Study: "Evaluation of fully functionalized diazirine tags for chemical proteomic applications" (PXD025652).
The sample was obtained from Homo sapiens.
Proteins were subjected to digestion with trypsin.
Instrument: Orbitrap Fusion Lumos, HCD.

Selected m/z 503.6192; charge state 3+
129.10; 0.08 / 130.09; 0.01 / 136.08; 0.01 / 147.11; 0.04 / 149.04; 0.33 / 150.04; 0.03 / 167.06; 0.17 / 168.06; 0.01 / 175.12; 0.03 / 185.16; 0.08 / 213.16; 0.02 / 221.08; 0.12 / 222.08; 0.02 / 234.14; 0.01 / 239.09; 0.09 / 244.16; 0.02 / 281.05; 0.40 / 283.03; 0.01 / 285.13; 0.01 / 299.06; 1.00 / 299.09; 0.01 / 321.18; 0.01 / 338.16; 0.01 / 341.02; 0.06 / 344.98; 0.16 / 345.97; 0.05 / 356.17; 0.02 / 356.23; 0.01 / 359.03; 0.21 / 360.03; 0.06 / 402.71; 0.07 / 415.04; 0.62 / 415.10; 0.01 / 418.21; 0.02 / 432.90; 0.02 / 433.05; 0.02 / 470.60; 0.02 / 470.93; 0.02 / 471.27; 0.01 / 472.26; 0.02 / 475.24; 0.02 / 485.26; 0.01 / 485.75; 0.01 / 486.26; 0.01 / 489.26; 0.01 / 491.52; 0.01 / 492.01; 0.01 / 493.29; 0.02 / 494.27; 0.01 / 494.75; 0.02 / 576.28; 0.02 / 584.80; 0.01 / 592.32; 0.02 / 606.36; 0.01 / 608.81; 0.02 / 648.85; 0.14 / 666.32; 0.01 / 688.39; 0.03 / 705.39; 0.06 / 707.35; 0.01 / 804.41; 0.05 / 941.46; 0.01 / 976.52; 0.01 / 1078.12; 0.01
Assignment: VLKQVHPDTGISSK, probability 90%
Modified residues: none
Elemental formula: C66H113N19O21
Precursor error: -0.0 ppm
Intensity explained: 16%
Order not fixed by the main ion series: Q4-V5, T9-I11
What each peak is:
m/z 147.11: y1
m/z 234.14: y2
m/z 321.18: y3
m/z 592.32: y6
m/z 707.35: y7
m/z 804.41: y8
m/z 402.71: y8^2
m/z 941.46: y9
m/z 584.80: y11^2
m/z 648.85: y12^2
m/z 432.90: y12^3
m/z 705.39: y13^2
m/z 470.60: y13^3
m/z 213.16: b2
m/z 129.10: y1-H2O
m/z 130.09: y1-NH3
m/z 576.28: y11-NH3^2
m/z 185.16: a2
m/z 470.93: y13^3 13C